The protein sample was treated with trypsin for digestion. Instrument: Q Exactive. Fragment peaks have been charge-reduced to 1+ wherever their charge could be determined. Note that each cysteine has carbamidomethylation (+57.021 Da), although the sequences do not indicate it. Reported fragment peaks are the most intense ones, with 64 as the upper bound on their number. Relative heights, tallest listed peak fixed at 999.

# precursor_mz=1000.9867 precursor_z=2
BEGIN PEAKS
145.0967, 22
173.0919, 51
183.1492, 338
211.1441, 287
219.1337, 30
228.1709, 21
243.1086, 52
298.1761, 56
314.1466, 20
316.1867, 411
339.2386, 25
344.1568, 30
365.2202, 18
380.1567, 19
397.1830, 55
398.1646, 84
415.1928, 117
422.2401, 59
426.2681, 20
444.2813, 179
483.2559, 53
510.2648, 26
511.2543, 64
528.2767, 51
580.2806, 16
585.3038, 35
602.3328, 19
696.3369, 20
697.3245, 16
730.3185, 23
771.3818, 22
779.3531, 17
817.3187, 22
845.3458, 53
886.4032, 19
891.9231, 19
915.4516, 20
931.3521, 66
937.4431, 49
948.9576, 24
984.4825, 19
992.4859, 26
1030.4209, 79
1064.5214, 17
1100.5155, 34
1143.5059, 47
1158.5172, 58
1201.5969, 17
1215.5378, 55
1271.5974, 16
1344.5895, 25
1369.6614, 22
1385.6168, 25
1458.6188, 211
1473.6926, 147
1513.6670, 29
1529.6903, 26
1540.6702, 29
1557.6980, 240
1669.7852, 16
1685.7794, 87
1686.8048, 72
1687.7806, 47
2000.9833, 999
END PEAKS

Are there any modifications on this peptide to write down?
No, nothing to report.

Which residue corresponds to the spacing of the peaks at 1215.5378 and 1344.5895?
Here the gap is 129.0517, a match for glutamate (E) with its residue mass of 129.0426.

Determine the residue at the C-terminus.
It is serine (S).

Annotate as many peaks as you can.
219.1337 -> y2; 316.1867 -> y3; 444.2813 -> y4; 1064.5214 -> y9; 1201.5969 -> y10; 1473.6926 -> y13; 173.0919 -> b2; 344.1568 -> b4; 415.1928 -> b5; 528.2767 -> b6; 585.3038 -> b7; 937.4431 -> b10; 1100.5155 -> b11; 1215.5378 -> b12; 1344.5895 -> b13; 1458.6188 -> b14; 1557.6980 -> b15; 779.3531 -> b15 2+; 1685.7794 -> b16; 891.9231 -> b17 2+; 298.1761 -> y3-H2O; 426.2681 -> y4-H2O; 1271.5974 -> y11-NH3; 397.1830 -> b5-H2O; 398.1646 -> b5-NH3; 510.2648 -> b6-H2O; 511.2543 -> b6-NH3; 696.3369 -> b8-NH3; 1540.6702 -> b15-NH3; 145.0967 -> a2; 1529.6903 -> a15; 992.4859 -> prec-NH3 2+; 183.1492 -> internal-PL-CO; 211.1441 -> internal-PL; 228.1709 -> internal-VK; 243.1086 -> internal-AGN; 314.1466 -> internal-AGNA; 339.2386 -> internal-KPL

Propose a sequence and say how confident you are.
TAGNAIGQSHYDENVKPLS - 99%

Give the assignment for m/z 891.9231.
The signal at m/z 891.9231 is annotated b17 2+: the first 17 residues (TAGNAIGQSHYDENVKP), charge 2+.